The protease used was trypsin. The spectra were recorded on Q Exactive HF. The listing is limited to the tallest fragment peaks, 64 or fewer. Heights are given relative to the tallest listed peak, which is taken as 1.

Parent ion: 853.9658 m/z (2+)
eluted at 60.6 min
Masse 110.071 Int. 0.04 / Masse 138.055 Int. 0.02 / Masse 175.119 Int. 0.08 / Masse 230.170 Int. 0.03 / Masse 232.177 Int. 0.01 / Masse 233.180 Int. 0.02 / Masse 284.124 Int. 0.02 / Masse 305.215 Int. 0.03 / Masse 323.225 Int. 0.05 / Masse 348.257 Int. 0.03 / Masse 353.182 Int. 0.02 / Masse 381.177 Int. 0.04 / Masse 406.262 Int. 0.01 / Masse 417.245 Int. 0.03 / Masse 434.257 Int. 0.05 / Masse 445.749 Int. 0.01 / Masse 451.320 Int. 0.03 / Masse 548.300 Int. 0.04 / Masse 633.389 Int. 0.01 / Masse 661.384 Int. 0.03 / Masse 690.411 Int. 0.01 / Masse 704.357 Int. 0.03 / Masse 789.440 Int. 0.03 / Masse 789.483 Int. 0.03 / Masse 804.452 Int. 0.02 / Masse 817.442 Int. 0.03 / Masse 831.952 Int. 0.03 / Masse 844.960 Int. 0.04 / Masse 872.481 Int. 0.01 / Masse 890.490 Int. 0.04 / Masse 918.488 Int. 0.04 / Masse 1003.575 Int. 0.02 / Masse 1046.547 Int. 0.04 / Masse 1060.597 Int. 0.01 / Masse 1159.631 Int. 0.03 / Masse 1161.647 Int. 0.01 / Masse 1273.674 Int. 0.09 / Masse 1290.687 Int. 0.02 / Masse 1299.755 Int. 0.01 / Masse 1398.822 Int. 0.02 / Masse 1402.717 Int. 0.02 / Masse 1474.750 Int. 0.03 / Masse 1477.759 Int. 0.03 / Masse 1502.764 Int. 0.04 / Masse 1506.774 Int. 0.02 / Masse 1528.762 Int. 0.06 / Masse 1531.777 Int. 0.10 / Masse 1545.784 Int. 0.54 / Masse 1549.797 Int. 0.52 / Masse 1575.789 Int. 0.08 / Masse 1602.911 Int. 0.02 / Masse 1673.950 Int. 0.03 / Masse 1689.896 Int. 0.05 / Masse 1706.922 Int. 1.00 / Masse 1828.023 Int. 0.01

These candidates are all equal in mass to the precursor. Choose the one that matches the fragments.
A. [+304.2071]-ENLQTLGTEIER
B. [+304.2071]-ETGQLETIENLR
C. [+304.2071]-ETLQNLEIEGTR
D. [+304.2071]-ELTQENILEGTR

Answer: A
Number of matched b and y ions: 17 for A, 3 for B, 7 for C and 3 for D.

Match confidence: near certain
Ion assignments:
175.119	y1
305.215	cleaved tag
406.262	a1
417.245	y3
434.257	b1
548.300	b2
633.389	a3
661.384	b3
704.357	y6
789.440	b4
817.442	y7
844.960	precursor-H2O++
872.481	b5-H2O
890.490	b5
918.488	y8
1003.575	b6
1046.547	y9
1060.597	b7
1159.631	y10
1161.647	b8
1273.674	y11
1290.687	b9
1706.922	precursor